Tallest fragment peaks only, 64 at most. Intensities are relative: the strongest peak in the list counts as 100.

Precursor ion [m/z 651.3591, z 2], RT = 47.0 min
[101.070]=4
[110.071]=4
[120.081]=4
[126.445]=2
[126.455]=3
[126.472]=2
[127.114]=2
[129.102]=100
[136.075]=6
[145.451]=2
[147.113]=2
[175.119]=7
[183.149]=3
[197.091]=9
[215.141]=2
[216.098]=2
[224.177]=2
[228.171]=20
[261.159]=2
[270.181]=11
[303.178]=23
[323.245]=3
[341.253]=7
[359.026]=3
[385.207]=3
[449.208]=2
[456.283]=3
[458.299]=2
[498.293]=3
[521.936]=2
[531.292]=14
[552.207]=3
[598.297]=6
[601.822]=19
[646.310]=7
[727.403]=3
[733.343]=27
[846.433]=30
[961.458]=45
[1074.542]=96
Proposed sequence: VKLDLSDLDGAR (almost certain)
Calculated monoisotopic mass: 1300.6987 Da | Precursor error: +3.8 ppm | Share of listed intensity explained: 62% | Cleavages seen: 9 of 11 | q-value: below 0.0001 | Protein's organism: Sordaria macrospora | Residues the ladder does not order: L8-D9, G10-A11
Fragment annotation:
175.12,y1 +R
303.18,y3 +GA
531.29,y5 +LD
646.31,y6 +D
733.34,y7 +S
846.43,y8 +L
961.46,y9 +D
1074.54,y10 +L
601.82,y11 2+ +K
228.17,b2 +VK
341.25,b3 +L
456.28,b4 +D
323.25,b3-H2O

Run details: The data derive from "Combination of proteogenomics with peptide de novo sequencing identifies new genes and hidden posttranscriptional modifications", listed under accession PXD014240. The sample is from Sordaria macrospora. The sample: strain: R19027 (wild type); genotype: wild type; genome: PRJNA391581; material: mycelium; time: 7 days; medium: BMM liquid medium; method: trypsin digestion, pH 8. The digest was prepared with trypsin.